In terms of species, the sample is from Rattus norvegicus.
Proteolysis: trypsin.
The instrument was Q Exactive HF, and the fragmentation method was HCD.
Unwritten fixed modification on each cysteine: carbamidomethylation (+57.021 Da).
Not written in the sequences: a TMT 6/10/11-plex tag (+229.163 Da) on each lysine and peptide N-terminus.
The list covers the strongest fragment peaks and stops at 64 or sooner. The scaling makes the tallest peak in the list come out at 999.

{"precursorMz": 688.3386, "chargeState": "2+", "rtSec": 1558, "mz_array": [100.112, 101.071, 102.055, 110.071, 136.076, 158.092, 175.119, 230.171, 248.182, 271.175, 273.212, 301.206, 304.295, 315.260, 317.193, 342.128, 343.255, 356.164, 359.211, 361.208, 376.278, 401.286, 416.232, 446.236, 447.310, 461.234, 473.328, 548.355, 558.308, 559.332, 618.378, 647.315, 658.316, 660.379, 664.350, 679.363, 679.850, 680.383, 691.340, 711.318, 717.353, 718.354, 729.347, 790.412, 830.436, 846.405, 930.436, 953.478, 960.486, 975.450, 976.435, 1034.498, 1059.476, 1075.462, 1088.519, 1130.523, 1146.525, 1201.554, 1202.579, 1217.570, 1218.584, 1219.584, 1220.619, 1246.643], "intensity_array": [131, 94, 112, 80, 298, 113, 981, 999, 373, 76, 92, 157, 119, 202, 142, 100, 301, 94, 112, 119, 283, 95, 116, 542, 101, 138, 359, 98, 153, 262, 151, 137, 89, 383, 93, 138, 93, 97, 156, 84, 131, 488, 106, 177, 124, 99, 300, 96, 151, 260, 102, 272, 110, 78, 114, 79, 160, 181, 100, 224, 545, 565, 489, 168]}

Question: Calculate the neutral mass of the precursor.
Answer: Computed: 1374.663 Da. Method: (m/z − 1.00728) × 2.

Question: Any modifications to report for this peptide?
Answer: No, there is none to report.

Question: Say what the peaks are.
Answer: y1 at 175.119 | y3 at 317.193 | y4 at 446.236 | y6 at 658.316 | y7 at 729.347 | y9 at 1075.462 | b1 at 301.206 | b2 at 461.234 | b3 at 647.315 | b4 at 718.354 | b6 at 930.436 | b7 at 1059.476 | b8 at 1130.523 | b9 at 1201.554 | y1-17 at 158.092 | a1 at 273.212 | int(PDE) at 342.128 | immonium E at 102.055 | tag ion at 230.171

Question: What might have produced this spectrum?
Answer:
1. ACWAPDEAAR (prob. 99%)

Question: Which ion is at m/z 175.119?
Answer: Ion: y1. m/z: 175.119. Corresponds to the last residue (R), charge 1+.

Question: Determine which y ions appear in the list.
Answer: y1, y3, y4, y6, y7 and y9.

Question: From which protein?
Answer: F-box and WD-40 domain protein 17 (Fbxw17, D3Z9G1), residues 288 to 297.